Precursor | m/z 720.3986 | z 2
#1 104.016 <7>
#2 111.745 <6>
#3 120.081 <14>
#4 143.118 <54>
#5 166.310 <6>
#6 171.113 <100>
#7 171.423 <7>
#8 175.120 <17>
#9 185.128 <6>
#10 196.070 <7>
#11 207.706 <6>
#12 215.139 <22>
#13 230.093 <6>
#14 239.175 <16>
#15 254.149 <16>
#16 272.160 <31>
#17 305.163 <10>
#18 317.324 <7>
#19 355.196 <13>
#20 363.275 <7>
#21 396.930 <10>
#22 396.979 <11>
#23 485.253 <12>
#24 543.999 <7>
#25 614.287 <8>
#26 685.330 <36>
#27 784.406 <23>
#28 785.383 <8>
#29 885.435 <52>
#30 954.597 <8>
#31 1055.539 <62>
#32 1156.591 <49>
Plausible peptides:
- VALTGLTVAEYFR	99%
Mods: none
Elemental formula: C67H106N16O19
Calculated mass: 1438.7820 Da
Precursor mass error: +0.4 ppm
Intensity explained: 80%
Backbone bonds with an ion: 9 of 12
Species: Mus musculus
Measured neutral mass: 1438.783 Da
Identified fragments: {"175.120": "y(1)", "485.253": "y(3)", "614.287": "y(4)", "685.330": "y(5)", "784.406": "y(6)", "885.435": "y(7)", "1055.539": "y(9)", "1156.591": "y(10)", "171.113": "b(2)", "305.163": "y(2)-17", "143.118": "a(2)", "185.128": "int AL", "215.139": "int LT", "254.149": "int LTG-18", "272.160": "int LTG", "120.081": "F immonium"}

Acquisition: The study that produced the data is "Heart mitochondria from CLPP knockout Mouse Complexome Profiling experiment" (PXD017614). This one is from Mus musculus. Enzyme used for proteolysis: trypsin. Instrument of acquisition: Q Exactive. Charge deconvolution was applied to those fragments whose charge was readable.